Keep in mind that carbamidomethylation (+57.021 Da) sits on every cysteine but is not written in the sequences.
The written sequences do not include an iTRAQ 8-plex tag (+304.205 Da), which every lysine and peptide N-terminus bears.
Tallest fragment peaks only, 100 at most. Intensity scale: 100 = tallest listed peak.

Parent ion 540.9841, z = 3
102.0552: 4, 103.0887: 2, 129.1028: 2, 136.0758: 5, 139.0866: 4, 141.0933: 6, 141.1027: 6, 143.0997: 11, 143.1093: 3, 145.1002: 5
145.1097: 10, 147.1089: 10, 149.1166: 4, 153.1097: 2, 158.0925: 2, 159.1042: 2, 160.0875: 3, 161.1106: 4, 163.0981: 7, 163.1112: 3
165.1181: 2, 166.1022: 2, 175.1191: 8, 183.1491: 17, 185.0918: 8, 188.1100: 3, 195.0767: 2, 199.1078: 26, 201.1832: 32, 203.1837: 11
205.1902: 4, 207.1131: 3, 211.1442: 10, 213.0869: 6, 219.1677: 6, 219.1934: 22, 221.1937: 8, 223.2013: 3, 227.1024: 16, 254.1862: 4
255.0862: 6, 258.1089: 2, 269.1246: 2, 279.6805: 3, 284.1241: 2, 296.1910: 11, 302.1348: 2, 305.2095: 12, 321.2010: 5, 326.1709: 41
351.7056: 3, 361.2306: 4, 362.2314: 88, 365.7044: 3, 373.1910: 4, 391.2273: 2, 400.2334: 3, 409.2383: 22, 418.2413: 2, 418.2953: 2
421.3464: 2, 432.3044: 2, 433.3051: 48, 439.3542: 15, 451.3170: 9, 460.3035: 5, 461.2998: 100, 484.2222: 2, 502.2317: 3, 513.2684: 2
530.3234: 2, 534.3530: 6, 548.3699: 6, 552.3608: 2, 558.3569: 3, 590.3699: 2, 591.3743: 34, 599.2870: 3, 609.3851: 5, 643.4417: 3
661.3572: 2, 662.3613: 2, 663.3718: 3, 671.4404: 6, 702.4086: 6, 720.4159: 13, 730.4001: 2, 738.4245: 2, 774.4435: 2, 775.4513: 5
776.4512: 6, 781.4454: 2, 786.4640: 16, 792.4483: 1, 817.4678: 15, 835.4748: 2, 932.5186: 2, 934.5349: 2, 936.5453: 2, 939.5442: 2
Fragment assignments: y1+ = 451.3170, y2+ = 552.3608, y3+ = 609.3851, y4+ = 738.4245, y5+ = 835.4748, y5++ = 418.2413, b1+ = 362.2314, b2+ = 461.2998, b3+ = 558.3569, b4+ = 671.4404, b5+ = 786.4640, y2-H2O+ = 534.3530, y3-H2O+ = 591.3743, y3-H2O++ = 296.1910, y4-H2O+ = 720.4159, y5-H2O+ = 817.4678, y5-H2O++ = 409.2383, a2+ = 433.3051, a4+ = 643.4417, int PL-CO = 183.1491, int DP-CO = 185.0918, int PE-CO = 199.1078, int PL = 211.1442, int DP = 213.0869, int PE = 227.1024, int PEG = 284.1241, int PLD = 326.1709, imm. E = 102.0552, whole tag = 305.2095
First choice: GVPLDPEGTK, probability 99%
Formula: C58[13C]14H121N17[15N]2O22
Calculated monoisotopic mass: 1619.9344 Da
Mass error: -2.4 ppm
Matched intensity: 62%
Cleavages seen: 9 of 9
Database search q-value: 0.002
From protein: Transcriptional regulator (MAE_13690, B0JU03)
Location: 60-69
Protein's organism: Microcystis aeruginosa
Measured neutral mass: 1619.930 Da
Order taken from the database: none

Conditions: The sample was prepared from Microcystis aeruginosa. Sample conditions: strain: FACHB-905; material: cells; medium: BG-11 with varied phosphorus; time: 7 days; mixed conditions: phosphorus 5.4 mg/L (2 replicates), 0.054 mg/L (3 replicates), 0 mg/L (3 replicates); fraction: SCX fraction 6. The protein sample was treated with trypsin for digestion. Acquisition details: instrument Q Exactive HF, fragmentation HCD.